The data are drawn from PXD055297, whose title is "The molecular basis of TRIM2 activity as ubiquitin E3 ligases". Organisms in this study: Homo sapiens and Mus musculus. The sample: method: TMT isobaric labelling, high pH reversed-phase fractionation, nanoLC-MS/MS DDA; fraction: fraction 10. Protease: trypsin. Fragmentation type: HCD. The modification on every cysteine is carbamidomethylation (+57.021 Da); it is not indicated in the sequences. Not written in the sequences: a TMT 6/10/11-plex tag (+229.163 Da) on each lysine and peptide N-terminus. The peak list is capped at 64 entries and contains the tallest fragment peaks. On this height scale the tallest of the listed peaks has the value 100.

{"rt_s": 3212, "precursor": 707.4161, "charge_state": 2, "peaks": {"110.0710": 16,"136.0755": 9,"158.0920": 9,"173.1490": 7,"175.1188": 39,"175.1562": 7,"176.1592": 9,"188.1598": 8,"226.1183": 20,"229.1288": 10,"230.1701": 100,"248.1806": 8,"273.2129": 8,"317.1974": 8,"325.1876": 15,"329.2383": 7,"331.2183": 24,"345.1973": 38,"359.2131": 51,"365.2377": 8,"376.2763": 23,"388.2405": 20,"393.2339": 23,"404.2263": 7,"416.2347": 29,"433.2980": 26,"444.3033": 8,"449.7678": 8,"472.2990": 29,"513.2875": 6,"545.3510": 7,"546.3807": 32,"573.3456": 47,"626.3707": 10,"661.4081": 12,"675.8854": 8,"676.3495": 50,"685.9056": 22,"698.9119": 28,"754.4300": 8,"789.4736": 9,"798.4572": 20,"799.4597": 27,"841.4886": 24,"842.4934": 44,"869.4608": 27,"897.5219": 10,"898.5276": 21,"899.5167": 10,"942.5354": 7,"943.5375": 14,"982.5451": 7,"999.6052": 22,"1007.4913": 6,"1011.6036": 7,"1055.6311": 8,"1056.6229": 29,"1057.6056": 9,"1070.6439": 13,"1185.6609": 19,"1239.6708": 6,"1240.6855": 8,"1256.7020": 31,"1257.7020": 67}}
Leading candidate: ELTPQVISAAR
Estimated probability: 0.99
Mods: only the fixed ones
Formula: C59[13C]4H109N16[15N]O19
Calculated monoisotopic mass: 1412.8190 Da
Species: Mus musculus
Interpreted peaks:
- intact tag, 230.1701
- b(1), 359.2131
- b(3), 573.3456
- y(1), 175.1188
- b(2), 472.2990
- precursor-NH3^2, 698.9119
- a(1), 331.2183
- y(8), 841.4886
- b(5), 798.4572
- internal PQV, 325.1876
- b(6), 897.5219
- y(2)-NH3, 229.1288
- y(1)-NH3, 158.0920
- y(3), 317.1974
- a(2), 444.3033
- y(10), 1055.6311
- y(4), 404.2263
- y(9), 942.5354
- a(3), 545.3510